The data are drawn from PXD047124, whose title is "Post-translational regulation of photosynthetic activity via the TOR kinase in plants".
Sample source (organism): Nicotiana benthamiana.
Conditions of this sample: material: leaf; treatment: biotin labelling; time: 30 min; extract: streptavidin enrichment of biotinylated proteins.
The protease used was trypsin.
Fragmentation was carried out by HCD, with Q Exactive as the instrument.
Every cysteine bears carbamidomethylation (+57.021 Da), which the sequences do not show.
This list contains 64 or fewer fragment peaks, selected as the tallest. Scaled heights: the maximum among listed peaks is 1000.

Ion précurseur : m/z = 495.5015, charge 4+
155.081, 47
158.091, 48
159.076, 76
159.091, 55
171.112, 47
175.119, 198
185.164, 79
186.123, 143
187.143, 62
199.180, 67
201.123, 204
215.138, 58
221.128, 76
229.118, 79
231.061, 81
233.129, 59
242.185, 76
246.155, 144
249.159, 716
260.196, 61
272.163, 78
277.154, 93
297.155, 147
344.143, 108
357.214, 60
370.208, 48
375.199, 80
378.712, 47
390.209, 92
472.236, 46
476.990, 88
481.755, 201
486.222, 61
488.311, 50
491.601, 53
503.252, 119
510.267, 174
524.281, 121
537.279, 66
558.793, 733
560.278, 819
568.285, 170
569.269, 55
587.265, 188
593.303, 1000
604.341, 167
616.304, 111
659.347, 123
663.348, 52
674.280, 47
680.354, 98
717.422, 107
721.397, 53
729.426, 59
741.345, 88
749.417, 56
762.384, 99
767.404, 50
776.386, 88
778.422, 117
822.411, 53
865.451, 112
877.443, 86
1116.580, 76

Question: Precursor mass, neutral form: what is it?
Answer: 1977.977 Da = 4 × (m/z − 1.00728).

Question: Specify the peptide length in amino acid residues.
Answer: The peptide is 18 residues long.

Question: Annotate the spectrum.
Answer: 155.081 is PG internal; 158.091 is y1-NH3; 159.076 is SA internal; 175.119 is y1; 186.123 is GK internal; 201.123 is ID-CO internal; 229.118 is ID internal; 231.061 is DD internal; 242.185 is LK internal; 246.155 is y2; 249.159 is a2; 277.154 is b2; 297.155 is y5^2; 344.143 is IDD internal; 357.214 is DLK internal; 370.208 is PSGK internal; 472.236 is DDLK internal; 481.755 is y9^2; 491.601 is y14^3; 510.267 is y10^2; 524.281 is PGPSGK internal; 558.793 is y11^2; 568.285 is y16^3; 593.303 is y5; 616.304 is y12^2; 680.354 is y13^2; 721.397 is y6; 778.422 is y7; 865.451 is y8; 1116.580 is y11

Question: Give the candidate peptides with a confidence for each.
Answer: YIDDLKDPGPSGKPYSAR
How sure: firm, 99%

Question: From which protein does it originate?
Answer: fructose-bisphosphatase (LOC104232283, A0A1U7WV18, Nicotiana sylvestris), residues 304 to 321 (other genes whose proteins hold it: 2).

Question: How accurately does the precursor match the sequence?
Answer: A theoretical m/z of 495.5022 puts the error at -1.4 ppm.